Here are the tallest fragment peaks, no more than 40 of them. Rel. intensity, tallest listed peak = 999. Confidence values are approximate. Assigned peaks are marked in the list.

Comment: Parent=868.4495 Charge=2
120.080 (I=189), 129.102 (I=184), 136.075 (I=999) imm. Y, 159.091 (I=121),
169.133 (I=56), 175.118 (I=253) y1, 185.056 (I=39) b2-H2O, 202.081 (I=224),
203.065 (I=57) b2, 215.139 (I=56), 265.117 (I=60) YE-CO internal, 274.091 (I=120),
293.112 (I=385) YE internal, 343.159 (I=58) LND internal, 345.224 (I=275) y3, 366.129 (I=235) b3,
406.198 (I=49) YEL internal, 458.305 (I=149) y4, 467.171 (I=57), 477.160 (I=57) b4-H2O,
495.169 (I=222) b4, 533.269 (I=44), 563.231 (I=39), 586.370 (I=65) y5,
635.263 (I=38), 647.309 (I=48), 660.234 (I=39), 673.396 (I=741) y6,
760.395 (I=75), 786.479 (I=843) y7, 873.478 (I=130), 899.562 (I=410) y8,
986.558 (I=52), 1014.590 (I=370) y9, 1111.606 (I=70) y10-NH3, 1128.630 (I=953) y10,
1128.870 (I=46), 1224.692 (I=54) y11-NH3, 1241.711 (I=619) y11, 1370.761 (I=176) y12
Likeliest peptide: SN[+0.9840]YELNDILSQLGIR
Estimated confidence: 95%
Modifications: deamidation on N2
Chemical formula: C75H122N20O27
Calculated monoisotopic mass: 1734.8788 Da
Error: +3.2 ppm
Intensity explained: 82%
Bonds covered: 12 of 14
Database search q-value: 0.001
Precursor neutral mass: 1734.884 Da
Order not shown by the fragments: S1-N2, G13-I14

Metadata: The protease used was trypsin.